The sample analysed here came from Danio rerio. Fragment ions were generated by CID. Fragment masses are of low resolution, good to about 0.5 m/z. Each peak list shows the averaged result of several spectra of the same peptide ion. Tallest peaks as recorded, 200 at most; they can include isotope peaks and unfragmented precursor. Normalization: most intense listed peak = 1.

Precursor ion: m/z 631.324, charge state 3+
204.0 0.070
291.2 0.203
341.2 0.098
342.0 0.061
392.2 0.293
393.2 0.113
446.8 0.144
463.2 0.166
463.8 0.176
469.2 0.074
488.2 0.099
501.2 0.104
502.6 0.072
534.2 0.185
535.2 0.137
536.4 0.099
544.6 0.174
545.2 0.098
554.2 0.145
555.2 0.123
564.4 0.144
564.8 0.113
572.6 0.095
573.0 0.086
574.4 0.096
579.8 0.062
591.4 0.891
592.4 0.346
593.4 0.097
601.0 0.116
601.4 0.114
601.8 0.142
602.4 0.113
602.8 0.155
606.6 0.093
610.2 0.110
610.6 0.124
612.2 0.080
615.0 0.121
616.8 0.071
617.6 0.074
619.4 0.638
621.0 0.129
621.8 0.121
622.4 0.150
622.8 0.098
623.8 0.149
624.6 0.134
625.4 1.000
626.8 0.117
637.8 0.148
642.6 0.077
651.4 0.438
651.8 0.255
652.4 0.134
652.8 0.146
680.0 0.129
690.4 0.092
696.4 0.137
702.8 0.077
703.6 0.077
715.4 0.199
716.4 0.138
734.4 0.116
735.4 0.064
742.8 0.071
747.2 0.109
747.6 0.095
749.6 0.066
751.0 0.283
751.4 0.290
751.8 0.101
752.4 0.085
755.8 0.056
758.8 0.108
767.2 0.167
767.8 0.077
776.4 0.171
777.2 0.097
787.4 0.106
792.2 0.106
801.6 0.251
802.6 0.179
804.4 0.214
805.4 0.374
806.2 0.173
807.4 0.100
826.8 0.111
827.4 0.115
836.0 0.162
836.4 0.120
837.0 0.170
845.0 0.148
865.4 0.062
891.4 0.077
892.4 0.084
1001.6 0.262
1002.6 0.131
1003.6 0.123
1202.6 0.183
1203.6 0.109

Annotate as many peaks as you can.
204.0 -> y(2) +GK, 291.2 -> y(3) +S, 392.2 -> y(4) +T, 463.2 -> y(5) +A, 534.2 -> y(6) +A, 591.4 -> y(7) +G, 690.4 -> y(8) +V, 804.4 -> y(10) +GG, 891.4 -> y(11) +S, 579.8 -> y(14)^2 +APV, 637.8 -> y(15)^2 +D, 702.8 -> y(16)^2 +M, 776.4 -> y(17)^2 +F, 341.2 -> b(4), 488.2 -> b(5) +F, 619.4 -> b(6) +M, 734.4 -> b(7) +D, 805.4 -> b(8) +A, 1001.6 -> b(10) +PV, 1202.6 -> b(13) +SGG, 601.8 -> b(13)^2, 651.4 -> b(14)^2 +V, 680.0 -> b(15)^2 +G, 715.4 -> b(16)^2 +A, 751.0 -> b(17)^2 +A, 801.6 -> b(18)^2 +T, 845.0 -> b(19)^2 +S, 544.6 -> y(13)^2 or b(11)^2, 787.4 -> b(8)-H2O or y(10)-NH3, 625.4 -> precursor-H2O^3, 592.4 -> y(7) M+1, 735.4 -> b(7) M+1, 1002.6 -> b(10) M+1, 1203.6 -> b(13) M+1

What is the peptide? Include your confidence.
LGAVFMDAPVSGGVGAATSGK
P(correct): 0.99
Other candidates: n/a

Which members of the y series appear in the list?
y2, y3, y4, y5, y6, y7, y8, y10, y11, y14, y15, y16 and y17.

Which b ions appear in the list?
b4, b5, b6, b7, b8, b10, b13, b14, b15, b16, b17, b18 and b19.